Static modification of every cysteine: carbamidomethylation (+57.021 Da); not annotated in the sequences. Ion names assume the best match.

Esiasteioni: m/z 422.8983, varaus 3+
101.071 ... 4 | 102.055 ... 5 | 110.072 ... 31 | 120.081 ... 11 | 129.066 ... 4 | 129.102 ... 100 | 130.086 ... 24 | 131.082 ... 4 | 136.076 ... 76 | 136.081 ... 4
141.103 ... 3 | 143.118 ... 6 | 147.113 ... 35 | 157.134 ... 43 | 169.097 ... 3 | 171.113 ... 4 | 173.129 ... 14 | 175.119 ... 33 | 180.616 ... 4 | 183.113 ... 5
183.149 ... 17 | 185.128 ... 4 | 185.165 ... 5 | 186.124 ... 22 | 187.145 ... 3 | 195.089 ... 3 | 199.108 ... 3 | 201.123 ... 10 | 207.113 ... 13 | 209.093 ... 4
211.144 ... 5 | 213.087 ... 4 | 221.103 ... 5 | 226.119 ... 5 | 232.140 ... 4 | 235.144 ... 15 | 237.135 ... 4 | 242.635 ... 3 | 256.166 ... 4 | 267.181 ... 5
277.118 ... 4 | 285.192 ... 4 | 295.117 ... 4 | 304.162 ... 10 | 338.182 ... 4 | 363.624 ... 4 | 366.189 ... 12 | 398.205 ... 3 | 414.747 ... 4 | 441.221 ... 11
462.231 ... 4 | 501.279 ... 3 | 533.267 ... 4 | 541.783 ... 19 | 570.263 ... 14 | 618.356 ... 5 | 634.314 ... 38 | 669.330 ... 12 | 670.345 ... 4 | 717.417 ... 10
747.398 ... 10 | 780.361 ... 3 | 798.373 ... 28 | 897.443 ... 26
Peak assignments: 175.119 -> y1; 304.162 -> y2; 441.221 -> y3; 570.263 -> y4; 669.330 -> y5; 798.373 -> y6; 897.443 -> y7; 541.783 -> y9++; 185.128 -> b2; 277.118 -> y4-NH3++; 780.361 -> y6-H2O; 533.267 -> y9-NH3++; 157.134 -> a2; 285.192 -> int(GKV); 102.055 -> imm(E); 110.072 -> imm(H)
Likeliest peptide: AIGKVEVEHER
Conf.: 0.99
PTMs: none; Elemental formula: C54H91N17O18; Calculated mass: 1265.6728 Da; Bonds covered: 8 of 10; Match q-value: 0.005; Neutral mass: 1265.673 Da; Order not shown by the fragments: A1-I2, G3-K4

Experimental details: Sample conditions: organism: microbial mat metagenome (Epsilon- and Gammaproteobacteria); material: filamentous microbial biofilm; setting: shallow-water marine gas vent, about 3 m depth; extract: total protein, Laemmli buffer and urea, in-gel trypsin digest; method: label-free nanoLC-MS/MS, C18, Q Exactive HF, data-dependent acquisition. The digest was prepared with trypsin.